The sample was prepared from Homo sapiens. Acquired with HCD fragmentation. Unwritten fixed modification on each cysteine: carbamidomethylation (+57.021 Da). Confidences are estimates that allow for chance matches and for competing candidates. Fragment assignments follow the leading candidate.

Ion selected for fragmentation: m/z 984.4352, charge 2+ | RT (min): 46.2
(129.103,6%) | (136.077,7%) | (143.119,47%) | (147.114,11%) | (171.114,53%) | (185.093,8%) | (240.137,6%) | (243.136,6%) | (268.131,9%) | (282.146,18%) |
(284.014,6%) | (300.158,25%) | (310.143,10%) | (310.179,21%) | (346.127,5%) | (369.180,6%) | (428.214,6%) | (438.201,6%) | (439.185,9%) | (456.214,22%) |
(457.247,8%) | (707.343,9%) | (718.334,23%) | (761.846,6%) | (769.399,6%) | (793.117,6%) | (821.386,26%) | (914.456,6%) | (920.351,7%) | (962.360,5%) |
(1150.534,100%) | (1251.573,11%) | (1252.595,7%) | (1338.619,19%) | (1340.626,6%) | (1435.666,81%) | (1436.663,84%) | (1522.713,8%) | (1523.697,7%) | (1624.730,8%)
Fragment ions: 129.103 = a1, 136.077 = immonium Y, 147.114 = y1, 185.093 = internal-SP, 268.131 = b2-H2O, 282.146 = internal-TPT-H2O, 300.158 = internal-TPT, 310.179 = y2, 457.247 = y3, 707.343 = y5, 718.334 = y12^2+, 761.846 = y13^2+, 821.386 = y6, 1150.534 = y9, 1251.573 = y10, 1338.619 = y11, 1435.666 = y12, 1436.663 = y12 iso1, 1522.713 = y13
Candidate: [+43.0058]-LECSPSTPTMNSYFYK (prob. 0.99)
Monoisotopic mass: 1966.8441 Da | Share of listed intensity explained: 67% | Bond coverage: 10 of 15 | Protein match: Protein VAC14 homolog (VAC14, Q08AM6) | Location: 514-529